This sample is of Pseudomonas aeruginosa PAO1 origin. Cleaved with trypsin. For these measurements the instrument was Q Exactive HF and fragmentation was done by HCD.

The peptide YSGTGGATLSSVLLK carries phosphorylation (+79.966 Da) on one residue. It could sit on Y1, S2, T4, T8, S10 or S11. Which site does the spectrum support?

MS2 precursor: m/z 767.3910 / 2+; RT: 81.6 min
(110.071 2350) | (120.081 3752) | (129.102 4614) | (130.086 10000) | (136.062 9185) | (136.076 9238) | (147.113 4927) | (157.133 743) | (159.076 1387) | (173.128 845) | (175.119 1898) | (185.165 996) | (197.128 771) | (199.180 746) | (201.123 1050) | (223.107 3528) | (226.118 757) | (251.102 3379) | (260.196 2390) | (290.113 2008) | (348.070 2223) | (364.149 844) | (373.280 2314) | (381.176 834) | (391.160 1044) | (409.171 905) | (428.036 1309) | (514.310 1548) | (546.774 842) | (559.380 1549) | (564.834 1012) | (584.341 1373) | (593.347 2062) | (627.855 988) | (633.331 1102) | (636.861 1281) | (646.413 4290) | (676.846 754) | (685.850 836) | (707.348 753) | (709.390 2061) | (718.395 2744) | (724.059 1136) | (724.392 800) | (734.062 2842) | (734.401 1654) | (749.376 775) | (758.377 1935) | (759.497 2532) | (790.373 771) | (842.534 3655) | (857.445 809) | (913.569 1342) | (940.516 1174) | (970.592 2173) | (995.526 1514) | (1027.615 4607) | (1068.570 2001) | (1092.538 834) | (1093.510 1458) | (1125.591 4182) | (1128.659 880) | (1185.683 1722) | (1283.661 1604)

Supporting ion data: y6 at 646.413 and y7 at 759.497. Fit: T8, not S10. Looking at y5 at 559.380, y6 at 646.413 and y7 at 759.497, the match is with T8, not with S11. The evidence from y8 at 940.516, y10 at 1068.570 and y11 at 1125.591 fits T8 and not T4. Position of the modification: T8. Written out: YSGTGGAT[Phospho]LSSVLLK.

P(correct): 0.90
Ions assigned: 147.113 (y1) | 260.196 (y2) | 373.280 (y3) | 559.380 (y5) | 646.413 (y6) | 759.497 (y7) | 940.516 (y8) | 1068.570 (y10) | 1125.591 (y11) | 1283.661 (y13) | 685.850 (y14 2+) | 251.102 (b2) | 409.171 (b4) | 129.102 (y1-H2O) | 130.086 (y1-NH3) | 842.534 (y8-H3PO4) | 913.569 (y9-H3PO4) | 970.592 (y10-H3PO4) | 1027.615 (y11-H3PO4) | 514.310 (y11-H3PO4 2+) | 1128.659 (y12-H3PO4) | 564.834 (y12-H3PO4 2+) | 1185.683 (y13-H3PO4) | 593.347 (y13-H3PO4 2+) | 633.331 (y13-H2O 2+) | 636.861 (y14-H3PO4 2+) | 676.846 (y14-H2O 2+) | 290.113 (b3-H2O) | 391.160 (b4-H2O) | 790.373 (b9-H3PO4) | 223.107 (a2) | 381.176 (a4) | 718.395 (p-H3PO4 2+) | 758.377 (p-H2O 2+) | 159.076 (internal GT) | 173.128 (internal LS-CO) | 201.123 (internal LS) | 136.076 (immonium Y)